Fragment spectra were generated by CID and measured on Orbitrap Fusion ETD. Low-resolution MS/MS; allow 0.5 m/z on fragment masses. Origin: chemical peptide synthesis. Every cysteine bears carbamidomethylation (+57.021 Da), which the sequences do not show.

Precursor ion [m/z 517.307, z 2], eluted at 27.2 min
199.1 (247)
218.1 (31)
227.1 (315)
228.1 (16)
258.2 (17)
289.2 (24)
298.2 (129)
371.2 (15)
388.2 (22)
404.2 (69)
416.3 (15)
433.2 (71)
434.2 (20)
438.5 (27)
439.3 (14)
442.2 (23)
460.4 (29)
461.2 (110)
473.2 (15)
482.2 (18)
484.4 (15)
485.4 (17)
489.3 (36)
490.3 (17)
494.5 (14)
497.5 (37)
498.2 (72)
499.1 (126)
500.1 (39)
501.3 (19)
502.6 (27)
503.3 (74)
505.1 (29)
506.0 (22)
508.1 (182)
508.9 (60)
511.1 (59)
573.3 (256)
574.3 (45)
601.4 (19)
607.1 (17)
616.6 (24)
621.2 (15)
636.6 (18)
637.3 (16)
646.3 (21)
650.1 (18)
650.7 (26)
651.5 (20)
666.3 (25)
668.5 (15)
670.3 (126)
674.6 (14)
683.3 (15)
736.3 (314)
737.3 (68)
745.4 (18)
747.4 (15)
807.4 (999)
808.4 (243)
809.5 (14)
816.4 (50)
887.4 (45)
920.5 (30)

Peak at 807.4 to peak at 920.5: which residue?
The residue matching the gap of 113.1 is leucine or isoleucine (L/I), residue mass 113.1.

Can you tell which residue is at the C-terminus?
Lysine, K.

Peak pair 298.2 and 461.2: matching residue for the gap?
The gap comes to 163.0. The residue that fits is tyrosine (Y), residue mass 163.1.

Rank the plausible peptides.
- LLAYGQVAAK (firm, 99%)

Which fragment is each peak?
199.1	a2
218.1	y2
227.1	b2
289.2	y3
298.2	b3
388.2	y4
404.2	y8²⁺
433.2	a4
461.2	b4
498.2	y5-H2O
508.1	prec-H2O²⁺
573.3	y6
574.3	y6 M+1
646.3	b6
736.3	y7
737.3	y7 M+1
807.4	y8
808.4	y8 M+1
816.4	b8
887.4	b9
920.5	y9

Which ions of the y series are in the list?
y2, y3, y4, y6, y7, y8 and y9.

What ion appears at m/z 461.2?
mz=461.2; ion=b4; description=the first 4 residues (LLAY), charge 1+

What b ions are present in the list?
b2, b3, b4, b6, b8 and b9.

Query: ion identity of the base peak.
Ion y8 is the peak at m/z 807.4: the last 8 residues (AYGQVAAK), charge 1+.